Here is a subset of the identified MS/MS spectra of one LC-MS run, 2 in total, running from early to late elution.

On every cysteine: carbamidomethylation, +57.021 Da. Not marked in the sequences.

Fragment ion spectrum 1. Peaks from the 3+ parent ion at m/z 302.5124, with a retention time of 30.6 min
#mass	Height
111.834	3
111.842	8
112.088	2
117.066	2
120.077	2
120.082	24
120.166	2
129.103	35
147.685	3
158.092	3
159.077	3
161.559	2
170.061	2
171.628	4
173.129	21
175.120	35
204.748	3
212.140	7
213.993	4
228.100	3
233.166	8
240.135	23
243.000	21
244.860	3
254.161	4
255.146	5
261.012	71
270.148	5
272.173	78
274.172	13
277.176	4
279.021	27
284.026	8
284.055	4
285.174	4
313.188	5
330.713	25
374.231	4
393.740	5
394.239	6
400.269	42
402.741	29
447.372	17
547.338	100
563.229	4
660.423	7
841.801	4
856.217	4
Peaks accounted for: y1 175.120, y2 272.173, y3 400.269, y4 547.338, y4++ 274.172, y5 660.423, y5++ 330.713, y6++ 374.231, y7++ 402.741, b2 159.077, y1-NH3 158.092, y2-H2O 254.161, y2-NH3 255.146, y7-H2O++ 393.740, b3-H2O 228.100, imm. R-NH3 112.088, imm. F 120.082
Putative IDs:
1) TGSLFKPR - almost certain

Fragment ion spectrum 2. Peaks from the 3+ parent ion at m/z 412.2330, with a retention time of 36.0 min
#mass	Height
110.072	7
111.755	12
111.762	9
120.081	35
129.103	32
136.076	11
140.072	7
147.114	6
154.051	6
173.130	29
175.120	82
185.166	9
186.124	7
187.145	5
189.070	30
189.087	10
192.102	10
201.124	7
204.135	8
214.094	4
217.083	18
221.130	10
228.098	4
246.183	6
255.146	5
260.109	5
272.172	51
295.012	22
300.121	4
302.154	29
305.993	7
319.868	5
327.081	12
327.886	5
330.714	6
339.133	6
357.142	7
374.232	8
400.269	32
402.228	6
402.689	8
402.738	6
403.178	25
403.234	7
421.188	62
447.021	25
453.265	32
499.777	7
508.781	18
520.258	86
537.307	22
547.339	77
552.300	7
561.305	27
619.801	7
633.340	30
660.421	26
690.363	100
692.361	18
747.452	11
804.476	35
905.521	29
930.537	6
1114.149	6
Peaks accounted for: y1 175.120, y2 272.172, y3 400.269, y4 547.339, y5 660.421, y5++ 330.714, y6 747.452, y6++ 374.232, y7 804.476, y7++ 402.738, y8 905.521, y8++ 453.265, y10++ 561.305, b2 201.124, y2-NH3 255.146, y9-H2O++ 508.781, y10-H2O++ 552.300, a2 173.130, SQ[+0.9840]-CO internal 189.087, SQ[+0.9840] internal 217.083, imm. F 120.081
Putative IDs:
1) LSQ[+0.9840]TGSLFKPR - almost certain

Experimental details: The sample derives from Homo sapiens. Ions fragmented via HCD.